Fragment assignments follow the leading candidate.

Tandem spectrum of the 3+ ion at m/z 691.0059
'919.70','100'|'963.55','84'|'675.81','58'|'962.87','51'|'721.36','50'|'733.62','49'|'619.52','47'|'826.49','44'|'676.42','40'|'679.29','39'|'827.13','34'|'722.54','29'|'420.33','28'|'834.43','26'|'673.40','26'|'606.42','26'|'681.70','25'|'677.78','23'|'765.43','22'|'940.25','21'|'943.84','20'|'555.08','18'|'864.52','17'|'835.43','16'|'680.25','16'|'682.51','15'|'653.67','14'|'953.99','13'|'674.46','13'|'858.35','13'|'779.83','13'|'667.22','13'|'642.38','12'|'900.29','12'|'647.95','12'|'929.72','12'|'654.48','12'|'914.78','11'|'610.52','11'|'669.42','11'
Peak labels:
* 420.33 = y3 +WSK
* 606.42 = y4 +W
* 721.36 = y5 +D
* 834.43 = y6 +I
* 963.55 = y7 +E
* 765.43 = b7
* 864.52 = b8 +V
* 555.08 = b10 2+ +DE
* 619.52 = b11 2+ +E
* 675.81 = b12 2+ +I
* 733.62 = b13 2+ +D
* 826.49 = b14 2+ +W
* 919.70 = b15 2+ +W
* 962.87 = b16 2+ +S
* 610.52 = b11-H2O 2+
* 953.99 = b16-H2O 2+
* 722.54 = y5 isotope
* 835.43 = y6 isotope
Possible peptides:
* KVEPDPVVDEEIDWWSK, very strong
Elemental formula: C95H139N21O31
Error: +0.6 ppm
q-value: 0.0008
Protein: C2 domain-containing protein (A0A8W8IZC6)
Location: 166-182
Taxon: Magallana gigas

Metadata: The biological material was derived from Magallana gigas. Conditions of this sample: material: gill mitochondria. Proteolysis was carried out with trypsin. Ions fragmented via CID. Fragment masses are of low resolution, good to about 0.5 m/z.